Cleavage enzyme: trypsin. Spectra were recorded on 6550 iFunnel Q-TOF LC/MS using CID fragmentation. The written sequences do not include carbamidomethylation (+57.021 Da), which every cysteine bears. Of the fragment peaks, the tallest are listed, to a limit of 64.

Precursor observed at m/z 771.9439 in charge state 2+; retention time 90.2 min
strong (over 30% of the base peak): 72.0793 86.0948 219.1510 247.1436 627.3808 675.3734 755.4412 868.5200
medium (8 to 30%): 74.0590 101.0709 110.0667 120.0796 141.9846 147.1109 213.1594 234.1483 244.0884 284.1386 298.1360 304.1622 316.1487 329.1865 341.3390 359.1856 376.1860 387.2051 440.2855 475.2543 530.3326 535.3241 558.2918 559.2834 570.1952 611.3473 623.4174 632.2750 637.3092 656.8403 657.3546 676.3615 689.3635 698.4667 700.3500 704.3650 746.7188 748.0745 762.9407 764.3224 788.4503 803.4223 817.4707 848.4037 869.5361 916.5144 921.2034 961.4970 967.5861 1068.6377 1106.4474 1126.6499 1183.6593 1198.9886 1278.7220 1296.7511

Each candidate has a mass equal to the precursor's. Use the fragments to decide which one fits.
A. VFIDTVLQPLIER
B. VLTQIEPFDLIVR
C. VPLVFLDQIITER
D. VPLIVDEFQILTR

Answer: A

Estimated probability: 0.90
Fragment assignments:
627.3808  y5
247.1436  b2
868.5200  y7
86.0948  imm. L/I
72.0793  imm. V
755.4412  y6
675.3734  b6
219.1510  a2
120.0796  imm. F
1183.6593  y10
788.4503  b7
967.5861  y8
657.3546  b6-H2O
1296.7511  y11
916.5144  b8
762.9407  precursor-H2O++
101.0709  imm. Q
316.1487  internal-DTV
1068.6377  y9
1278.7220  y11-H2O
74.0590  imm. T
475.2543  b4
530.3326  y4
376.1860  internal-FID
1126.6499  b10
304.1622  y2
213.1594  internal-VL
558.2918  b5-H2O